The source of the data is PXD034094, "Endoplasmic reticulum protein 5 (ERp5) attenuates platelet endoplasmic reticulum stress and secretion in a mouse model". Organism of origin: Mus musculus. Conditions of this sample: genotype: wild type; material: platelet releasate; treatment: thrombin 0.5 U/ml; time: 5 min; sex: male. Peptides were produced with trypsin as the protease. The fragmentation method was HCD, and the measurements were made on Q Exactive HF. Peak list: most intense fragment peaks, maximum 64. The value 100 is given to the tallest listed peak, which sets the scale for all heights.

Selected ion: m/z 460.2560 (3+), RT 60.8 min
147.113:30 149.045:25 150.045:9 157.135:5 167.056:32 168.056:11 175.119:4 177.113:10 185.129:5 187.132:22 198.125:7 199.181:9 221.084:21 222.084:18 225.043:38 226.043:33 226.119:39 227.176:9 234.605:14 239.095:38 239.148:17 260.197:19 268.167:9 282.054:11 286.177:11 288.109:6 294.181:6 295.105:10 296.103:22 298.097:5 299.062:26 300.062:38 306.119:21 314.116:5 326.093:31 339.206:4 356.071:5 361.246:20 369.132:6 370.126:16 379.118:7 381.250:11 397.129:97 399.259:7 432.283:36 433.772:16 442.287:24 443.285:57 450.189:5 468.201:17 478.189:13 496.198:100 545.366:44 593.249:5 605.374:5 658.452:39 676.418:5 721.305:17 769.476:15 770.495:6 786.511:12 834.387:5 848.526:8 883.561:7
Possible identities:
1. (fo)-HC(cam)AVPQLIATLK (very likely, 85%)
Modified residues: formylation on the N-terminus and carbamidomethylation on C2
Elemental formula: C61H103N17O17S
Intensity explained: 55%
Backbone bonds with an ion: 10 of 11
Measured neutral mass: 1377.746 Da
Order not fixed by the main ion series: H1-C2
Assignments: 147.113 -> y(1); 260.197 -> y(2); 361.246 -> y(3); 432.283 -> y(4); 545.366 -> y(5); 658.452 -> y(6); 786.511 -> y(7); 883.561 -> y(8); 442.287 -> y(8)^2; 326.093 -> b(2); 397.129 -> b(3); 496.198 -> b(4); 593.249 -> b(5); 721.305 -> b(6); 834.387 -> b(7); 769.476 -> y(7)-NH3; 433.772 -> y(8)-NH3^2; 379.118 -> b(3)-H2O; 478.189 -> b(4)-H2O; 298.097 -> a(2); 369.132 -> a(3); 468.201 -> a(4); 157.135 -> internal IA-CO; 185.129 -> internal IA; 198.125 -> internal PQ-CO; 199.181 -> internal LI-CO; 226.119 -> internal PQ; 227.176 -> internal LI; 268.167 -> internal AVP; 286.177 -> internal IAT; 339.206 -> internal PQL; 399.259 -> internal LIAT